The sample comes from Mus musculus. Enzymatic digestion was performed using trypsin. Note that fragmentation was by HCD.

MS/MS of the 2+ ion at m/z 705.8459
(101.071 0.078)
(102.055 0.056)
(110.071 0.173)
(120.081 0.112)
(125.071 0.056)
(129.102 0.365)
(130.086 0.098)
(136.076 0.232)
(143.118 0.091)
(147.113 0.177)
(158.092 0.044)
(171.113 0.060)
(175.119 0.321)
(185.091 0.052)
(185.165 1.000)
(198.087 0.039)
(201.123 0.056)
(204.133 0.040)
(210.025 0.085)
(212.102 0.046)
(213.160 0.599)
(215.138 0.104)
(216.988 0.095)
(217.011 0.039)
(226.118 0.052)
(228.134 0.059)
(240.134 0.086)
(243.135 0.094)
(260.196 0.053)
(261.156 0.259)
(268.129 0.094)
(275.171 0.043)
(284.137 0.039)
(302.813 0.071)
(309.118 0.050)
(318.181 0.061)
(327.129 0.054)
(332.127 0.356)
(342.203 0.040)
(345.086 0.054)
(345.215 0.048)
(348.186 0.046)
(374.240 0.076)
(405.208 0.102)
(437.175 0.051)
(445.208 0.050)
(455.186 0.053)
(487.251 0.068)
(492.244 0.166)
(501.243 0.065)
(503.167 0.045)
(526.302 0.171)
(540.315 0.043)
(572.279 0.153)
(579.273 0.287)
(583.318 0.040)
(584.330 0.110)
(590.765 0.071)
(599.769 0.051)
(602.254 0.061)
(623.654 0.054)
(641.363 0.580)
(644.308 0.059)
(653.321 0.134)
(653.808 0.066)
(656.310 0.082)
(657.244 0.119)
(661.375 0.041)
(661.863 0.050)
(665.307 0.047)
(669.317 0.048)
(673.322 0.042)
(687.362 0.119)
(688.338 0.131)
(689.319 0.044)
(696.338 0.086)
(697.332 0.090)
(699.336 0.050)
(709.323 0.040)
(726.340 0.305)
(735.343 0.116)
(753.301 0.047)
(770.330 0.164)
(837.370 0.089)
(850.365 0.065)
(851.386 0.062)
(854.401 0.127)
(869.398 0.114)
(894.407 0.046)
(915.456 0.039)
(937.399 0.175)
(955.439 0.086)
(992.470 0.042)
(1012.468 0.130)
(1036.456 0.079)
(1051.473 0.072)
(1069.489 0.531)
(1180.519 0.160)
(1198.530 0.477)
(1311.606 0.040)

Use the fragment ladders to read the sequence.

With a charge of 2+, the precursor at m/z 705.8459 amounts to 1409.677 Da as a neutral molecule.

The y series is read from the C-terminus and starts from water plus a proton (19.018):
y1 147.113: +128.095 = K
y2 261.156: +114.043 = N
y3 348.186: +87.030 = S
y4 405.208: +57.022 = G
y5 492.244: +87.036 = S
y6 579.273: +87.029 = S
y7 726.340: +147.067 = F
y8 854.401: +128.061 = Q
y9 955.439: +101.038 = T
y10 1012.468: +57.029 = G
y11 1069.489: +57.021 = G
y12 1198.530: +129.041 = E
y13 1311.606: +113.076 = L/I
Last y -> MH+ (whole peptide): 99.08 = V

Starting from a proton (1.007), the b series reads from the N-terminus:
b2 213.160: +212.153 = a gap (could be L/I + V, in either order)
b3 342.203: +129.043 = E

Sequence matched: VLEGGTQFSSGSNK (theoretical mass 1409.679 Da). The mass differences alone cannot distinguish L from I.

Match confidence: 99%
Ions assigned:
101.07  immonium Q
102.06  immonium E
120.08  immonium F
129.10  y1-H2O
130.09  y1-NH3
147.11  y1
185.17  a2
213.16  b2
215.14  internal LE-CO
243.14  internal LE
261.16  y2
342.20  b3
348.19  y3
405.21  y4
492.24  y5
579.27  y6
590.77  y12-H2O++
599.77  y12++
656.31  y13++
697.33  p-NH3++
726.34  y7
837.37  y8-NH3
854.40  y8
955.44  y9
1012.47  y10
1051.47  y11-H2O
1069.49  y11
1180.52  y12-H2O
1198.53  y12
1311.61  y13